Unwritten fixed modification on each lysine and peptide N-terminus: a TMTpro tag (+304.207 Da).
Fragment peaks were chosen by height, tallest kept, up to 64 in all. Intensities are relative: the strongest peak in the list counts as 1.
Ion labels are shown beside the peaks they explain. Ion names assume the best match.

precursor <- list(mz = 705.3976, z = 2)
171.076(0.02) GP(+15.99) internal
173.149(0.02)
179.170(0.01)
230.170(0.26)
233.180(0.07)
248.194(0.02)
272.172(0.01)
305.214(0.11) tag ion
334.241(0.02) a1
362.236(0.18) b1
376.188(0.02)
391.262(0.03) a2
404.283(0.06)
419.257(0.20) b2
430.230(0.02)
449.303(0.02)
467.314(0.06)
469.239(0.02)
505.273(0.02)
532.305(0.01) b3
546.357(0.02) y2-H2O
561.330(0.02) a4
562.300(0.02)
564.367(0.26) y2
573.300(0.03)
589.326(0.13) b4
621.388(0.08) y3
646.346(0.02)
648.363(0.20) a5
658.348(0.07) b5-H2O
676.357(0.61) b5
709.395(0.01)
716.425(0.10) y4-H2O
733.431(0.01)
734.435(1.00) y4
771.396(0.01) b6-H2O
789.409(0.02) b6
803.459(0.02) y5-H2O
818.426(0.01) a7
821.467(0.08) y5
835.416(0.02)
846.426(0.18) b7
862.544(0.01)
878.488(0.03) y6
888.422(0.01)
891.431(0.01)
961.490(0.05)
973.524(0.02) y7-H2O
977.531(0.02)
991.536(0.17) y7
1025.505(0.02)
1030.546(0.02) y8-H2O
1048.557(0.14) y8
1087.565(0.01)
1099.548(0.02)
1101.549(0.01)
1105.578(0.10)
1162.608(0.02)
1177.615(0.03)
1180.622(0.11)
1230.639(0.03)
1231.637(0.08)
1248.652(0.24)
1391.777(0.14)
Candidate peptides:
#1 GGP(+15.99)GSP(+15.99)GP(+15.99)K: 0.90
Mods: oxidation on P3, oxidation on P6 and oxidation on P8; Source protein: Collagen alpha-1(III) chain (Col3a1, P08121); Location: 731-739; Organism: Mus musculus; Precursor neutral mass: 1408.781 Da; Residues whose order the peaks leave open: P8-K9

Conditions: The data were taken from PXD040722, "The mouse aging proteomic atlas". Sample species: Mus musculus. Recorded for this sample: strain: C57BL/6J; genotype: wild type; mixed in run: ages 6, 15, 24 and 30 months. Digestion enzyme: trypsin. These spectra were measured on Orbitrap Fusion Lumos.